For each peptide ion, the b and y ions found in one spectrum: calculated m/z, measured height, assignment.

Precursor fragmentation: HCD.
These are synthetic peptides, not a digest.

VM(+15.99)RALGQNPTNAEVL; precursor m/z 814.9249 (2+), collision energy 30
1. 132.102;80 y1
2. 231.170;220 y2
3. 247.111;30 b2
4. 360.213;30 y3
5. 403.212;70 b3
6. 443.732;90 b8^2+
7. 474.249;70 b4
8. 492.258;40 b9^2+
9. 542.782;90 b10^2+
10. 587.333;300 b5
11. 599.803;180 b11^2+
12. 635.322;1000 b12^2+
13. 644.355;70 b6
14. 699.843;300 b13^2+
15. 743.393;100 y7
16. 749.378;70 b14^2+
17. 772.413;310 b7
18. 857.436;20 y8
19. 886.456;850 b8
20. 983.509;20 b9
21. 1084.557;170 b10
22. 1198.600;120 b11
23. 1269.637;80 b12
24. 1382.739;30 y13
25. 1398.679;140 b13

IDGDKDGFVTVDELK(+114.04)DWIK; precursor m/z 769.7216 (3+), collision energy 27
1. 147.113;320 y1
2. 229.118;340 b2
3. 260.197;140 y2
4. 286.140;80 b3
5. 446.276;130 y3
6. 458.766;80 y6^2+
7. 474.227;90 b9^2+
8. 524.751;150 b10^2+
9. 529.262;70 b5
10. 561.303;380 y4
11. 580.801;180 y8^2+
12. 630.335;110 y9^2+
13. 631.799;110 b12^2+
14. 644.289;80 b6
15. 680.859;180 y10^2+
16. 696.320;90 b13^2+
17. 803.441;610 y5
18. 848.378;430 b8
19. 916.525;420 y6
20. 931.444;160 b16^2+
21. 947.447;570 b9
22. 1045.568;290 y7
23. 1048.495;420 b10
24. 1081.026;90 b18^2+
25. 1097.537;190 y18^2+
26. 1147.563;140 b11
27. 1160.595;1000 y8
28. 1259.663;240 y9
29. 1262.590;120 b12
30. 1360.711;200 y10
31. 1391.633;70 b13

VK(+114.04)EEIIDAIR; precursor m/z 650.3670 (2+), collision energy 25
1. 175.119;50 y1
2. 288.203;30 y2
3. 342.214;230 b2
4. 359.240;90 y3
5. 471.256;120 b3
6. 474.267;130 y4
7. 587.351;210 y5
8. 600.299;70 b4
9. 600.833;450 y9^2+
10. 700.435;140 y6
11. 713.383;90 b5
12. 826.467;60 b6
13. 829.478;280 y7
14. 941.494;60 b7
15. 958.520;1000 y8
16. 1012.531;30 b8
17. 1125.615;40 b9
18. 1200.658;10 y9

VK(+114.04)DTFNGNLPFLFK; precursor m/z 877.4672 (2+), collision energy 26
1. 147.113;150 y1
2. 294.181;420 y2
3. 342.214;410 b2
4. 407.265;190 y3
5. 457.241;320 b3
6. 554.334;70 y4
7. 558.288;130 b4
8. 651.386;1000 y5
9. 674.338;30 b11^2+
10. 705.357;190 b5
11. 730.880;30 b12^2+
12. 764.471;150 y6
13. 804.414;20 b13^2+
14. 819.400;200 b6
15. 827.933;340 y13^2+
16. 876.421;20 b7
17. 935.535;340 y8
18. 990.464;80 b8
19. 1049.578;400 y9
20. 1103.548;400 b9
21. 1196.646;230 y10
22. 1200.601;20 b10
23. 1297.694;250 y11
24. 1347.669;70 b11
25. 1412.721;740 y12
26. 1460.753;80 b12
27. 1607.822;30 b13

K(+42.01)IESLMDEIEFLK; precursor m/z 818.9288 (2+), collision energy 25
1. 147.113;70 y1
2. 260.197;70 y2
3. 284.197;710 b2
4. 407.265;120 y3
5. 413.239;340 b3
6. 500.271;140 b4
7. 536.308;140 y4
8. 551.278;10 b9^2+
9. 613.356;80 b5
10. 615.800;20 b10^2+
11. 649.392;60 y5
12. 677.334;10 y11^2+
13. 689.334;20 b11^2+
14. 744.396;50 b6
15. 778.435;70 y6
16. 859.423;30 b7
17. 893.461;210 y7
18. 988.466;30 b8
19. 1024.502;500 y8
20. 1101.550;30 b9
21. 1137.586;180 y9
22. 1224.618;420 y10
23. 1230.592;40 b10
24. 1353.661;1000 y11
25. 1377.661;20 b11
26. 1466.745;70 y12
27. 1490.745;20 b12

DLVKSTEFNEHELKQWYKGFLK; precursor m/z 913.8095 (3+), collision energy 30
1. 147.113;279 y1
2. 229.118;907 b2
3. 260.197;163 y2
4. 328.187;209 b3
5. 407.265;70 y3
6. 464.287;326 y4
7. 543.314;163 b5
8. 592.382;140 y5
9. 599.343;70 y9^2+
10. 650.812;93 b11^2+
11. 655.885;70 y10^2+
12. 715.333;279 b12^2+
13. 755.445;93 y6
14. 771.875;140 b13^2+
15. 773.404;70 b7
16. 788.935;163 y12^2+
17. 835.923;140 b14^2+
18. 899.952;47 b15^2+
19. 910.478;47 y14^2+
20. 941.524;209 y7
21. 984.012;140 y15^2+
22. 1048.534;116 y16^2+
23. 1074.523;93 b17^2+
24. 1099.057;256 y17^2+
25. 1142.573;1000 y18^2+
26. 1163.558;70 b10
27. 1206.621;465 y19^2+
28. 1256.155;93 y20^2+
29. 1310.762;93 y10

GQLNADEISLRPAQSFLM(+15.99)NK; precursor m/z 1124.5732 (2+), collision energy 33
1. 147.113;53 y1
2. 186.087;1000 b2
3. 261.156;579 y2
4. 299.171;368 b3
5. 408.191;526 y3
6. 413.214;158 b4
7. 484.251;211 b5
8. 521.275;263 y4
9. 668.344;53 y5
10. 728.321;105 b7
11. 825.438;211 y14^2+
12. 841.405;105 b8
13. 882.951;53 y15^2+
14. 918.470;53 y16^2+
15. 975.491;263 y17^2+
16. 1032.033;316 y18^2+
17. 1051.524;316 y9
18. 1197.622;631 b11
19. 1207.625;105 y10
20. 1407.741;263 y12
21. 1493.771;105 b14
22. 1520.825;53 y13

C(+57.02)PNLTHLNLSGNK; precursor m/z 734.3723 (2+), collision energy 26
1. 147.113;90 y1
2. 258.091;270 b2
3. 261.156;90 y2
4. 318.177;140 y3
5. 372.134;390 b3
6. 405.209;130 y4
7. 485.218;310 b4
8. 586.265;320 b5
9. 605.831;560 y11^2+
10. 632.336;300 y6
11. 654.357;440 y12^2+
12. 745.420;320 y7
13. 836.408;110 b7
14. 882.479;660 y8
15. 983.527;1000 y9
16. 1063.535;130 b9
17. 1096.611;290 y10
18. 1210.654;140 y11

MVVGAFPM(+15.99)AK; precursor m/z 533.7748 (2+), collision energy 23
1. 231.116;960 b2
2. 330.185;220 b3
3. 387.206;50 b4
4. 418.720;450 y8^2+
5. 458.243;60 b5
6. 462.238;190 y4
7. 468.255;40 y9^2+
8. 605.312;30 b6
9. 609.307;180 y5
10. 680.344;120 y6
11. 737.365;670 y7
12. 836.433;1000 y8
13. 935.502;40 y9

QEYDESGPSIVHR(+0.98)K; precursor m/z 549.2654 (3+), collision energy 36
1. 147.113;890 y1
2. 221.132;60 y3^2+
3. 258.108;340 b2
4. 270.666;80 y4^2+
5. 304.198;570 y2
6. 327.208;110 y5^2+
7. 370.724;40 y6^2+
8. 419.251;570 y7^2+
9. 421.172;100 b3
10. 441.257;1000 y3
11. 447.761;270 y8^2+
12. 491.277;250 y9^2+
13. 536.199;100 b4
14. 540.325;830 y4
15. 555.799;60 y10^2+
16. 613.312;120 y11^2+
17. 653.409;300 y5
18. 665.241;70 b5
19. 740.441;490 y6
20. 809.295;60 b7
21. 837.494;280 y7
22. 894.516;190 y8
23. 981.548;150 y9
24. 1110.590;10 y10

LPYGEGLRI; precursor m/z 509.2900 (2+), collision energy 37
1. 211.144;110 b2
2. 288.203;20 y2
3. 401.287;10 y3
4. 452.748;180 y8^2+
5. 458.309;230 y4
6. 587.351;80 y5
7. 644.373;970 y6
8. 807.436;1000 y7
9. 904.489;220 y8

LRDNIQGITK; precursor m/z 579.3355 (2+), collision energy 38
1. 147.113;360 y1
2. 248.160;520 y2
3. 270.192;50 b2
4. 306.677;30 b5^2+
5. 361.245;30 y3
6. 370.706;30 b6^2+
7. 385.219;90 b3
8. 399.217;60 b7^2+
9. 418.266;90 y4
10. 499.262;270 b4
11. 506.283;10 b9^2+
12. 546.325;20 y5
13. 612.346;240 b5
14. 740.405;210 b6
15. 797.426;1000 b7
16. 888.479;30 y8
17. 910.510;190 b8
18. 1011.558;50 b9

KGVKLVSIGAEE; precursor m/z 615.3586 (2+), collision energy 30
1. 148.060;667 y1
2. 186.124;33 b2
3. 277.103;550 y2
4. 285.192;133 b3
5. 348.140;133 y3
6. 405.162;250 y4
7. 413.287;233 b4
8. 441.792;67 b9^2+
9. 477.311;217 b10^2+
10. 518.246;167 y5
11. 526.371;183 b5
12. 541.832;817 b11^2+
13. 605.278;233 y6
14. 625.440;517 b6
15. 704.346;50 y7
16. 712.472;200 b7
17. 825.556;717 b8
18. 882.577;433 b9
19. 945.525;50 y9
20. 953.614;1000 b10
21. 1044.594;33 y10
22. 1082.657;300 b11
23. 1101.615;117 y11

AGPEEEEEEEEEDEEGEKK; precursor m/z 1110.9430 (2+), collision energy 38
1. 129.066;20 b2
2. 147.113;180 y1
3. 226.119;490 b3
4. 275.208;780 y2
5. 355.161;320 b4
6. 404.250;100 y3
7. 461.272;1000 y4
8. 484.204;220 b5
9. 590.314;540 y5
10. 613.246;170 b6
11. 719.357;730 y6
12. 742.289;100 b7
13. 834.384;510 y7
14. 871.332;120 b8
15. 963.427;480 y8
16. 1000.374;30 b9
17. 1037.890;40 b18^2+
18. 1046.914;100 y17^2+
19. 1075.424;100 y18^2+
20. 1092.469;420 y9
21. 1221.512;440 y10
22. 1350.554;330 y11
23. 1479.597;210 y12
24. 1608.640;120 y13
25. 1737.682;80 y14
26. 1866.725;30 y15